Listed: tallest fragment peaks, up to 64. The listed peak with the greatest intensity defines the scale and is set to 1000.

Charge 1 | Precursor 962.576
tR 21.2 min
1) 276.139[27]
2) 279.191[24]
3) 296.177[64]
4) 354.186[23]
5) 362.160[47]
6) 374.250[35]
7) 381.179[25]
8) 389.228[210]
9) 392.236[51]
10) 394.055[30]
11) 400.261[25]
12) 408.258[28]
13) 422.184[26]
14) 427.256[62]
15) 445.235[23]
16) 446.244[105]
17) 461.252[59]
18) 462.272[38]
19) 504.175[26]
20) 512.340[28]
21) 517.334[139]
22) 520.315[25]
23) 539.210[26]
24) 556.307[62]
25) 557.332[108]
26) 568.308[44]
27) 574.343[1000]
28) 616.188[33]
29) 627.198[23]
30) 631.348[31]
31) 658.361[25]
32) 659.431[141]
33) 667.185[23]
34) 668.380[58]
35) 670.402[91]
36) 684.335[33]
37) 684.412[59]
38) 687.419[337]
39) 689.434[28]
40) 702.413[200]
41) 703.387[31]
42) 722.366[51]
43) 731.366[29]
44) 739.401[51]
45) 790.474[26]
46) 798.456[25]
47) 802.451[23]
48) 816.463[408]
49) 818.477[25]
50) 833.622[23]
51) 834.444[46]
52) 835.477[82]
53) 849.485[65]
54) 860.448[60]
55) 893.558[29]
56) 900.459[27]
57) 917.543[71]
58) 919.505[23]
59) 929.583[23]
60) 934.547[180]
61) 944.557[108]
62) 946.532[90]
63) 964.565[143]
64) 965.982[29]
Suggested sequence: IFQGKLEK [confident]
Mods: none | Elemental formula: C45H75N11O12 | Explained intensity: 60% | Cleavages seen: 7 of 7 | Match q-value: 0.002 | Protein match: Phospholipid-transporting ATPase VB (ATP10B, O94823) | Position in protein: 1006-1013 | Taxon: Homo sapiens
Marked peaks:
ion	m/z
y4	517.334
y6	702.413
y7	849.485
b3	389.228
b4	446.244
b5	574.343
b6	687.419
b7	816.463
y5-NH3	557.332
y6-H2O	684.412
b6-NH3	670.402
b7-H2O	798.456
a6	659.431
prec-H2O	944.557
internal-FQ	276.139
internal-FQGK	461.252

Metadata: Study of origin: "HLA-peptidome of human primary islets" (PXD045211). The analysed material came from Homo sapiens. The sample: material: pancreatic islets; clinical group: non-diabetic donor; treatment: none (untreated); extract: HLA class I-bound peptides (W6/32 immunoprecipitation). Peptides analyzed as is, no protease digest. Tandem mass spectra were obtained on timsTOF SCP.